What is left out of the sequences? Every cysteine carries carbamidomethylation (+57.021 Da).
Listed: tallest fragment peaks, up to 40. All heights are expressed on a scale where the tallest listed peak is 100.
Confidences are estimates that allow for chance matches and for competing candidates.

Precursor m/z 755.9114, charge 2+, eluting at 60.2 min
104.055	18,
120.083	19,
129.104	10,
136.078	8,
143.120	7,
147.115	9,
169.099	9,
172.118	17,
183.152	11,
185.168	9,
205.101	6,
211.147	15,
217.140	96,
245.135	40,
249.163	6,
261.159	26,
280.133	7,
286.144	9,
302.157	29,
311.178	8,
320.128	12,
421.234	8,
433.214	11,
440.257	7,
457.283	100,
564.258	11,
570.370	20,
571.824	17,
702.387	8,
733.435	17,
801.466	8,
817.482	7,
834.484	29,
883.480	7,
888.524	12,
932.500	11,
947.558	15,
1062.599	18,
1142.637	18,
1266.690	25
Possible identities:
1. MLGFDITYLPVNK (99%)
Chemical formula: C71H111N15O19S; Theoretical neutral mass: 1509.7901 Da; Explained intensity: 76%; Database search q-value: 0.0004
Explained peaks: 147.115 y1, 261.159 y2, 457.283 y4, 570.370 y5, 733.435 y6, 834.484 y7, 1062.599 y9, 1266.690 y11, 245.135 b2, 302.157 b3, 564.258 b5, 129.104 y1-18, 440.257 y4-17, 217.140 a2, 183.152 internal LP-28, 205.101 internal GF, 211.147 internal LP, 311.178 internal PVN, 320.128 internal GFD, 433.214 internal LGFD, 104.055 M immonium, 120.083 F immonium, 136.078 Y immonium

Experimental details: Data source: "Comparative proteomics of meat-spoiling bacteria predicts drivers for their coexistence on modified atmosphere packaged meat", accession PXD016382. Protease for the digest: trypsin. The mass spectrometer used was Q Exactive HF-X, with HCD as the fragmentation method.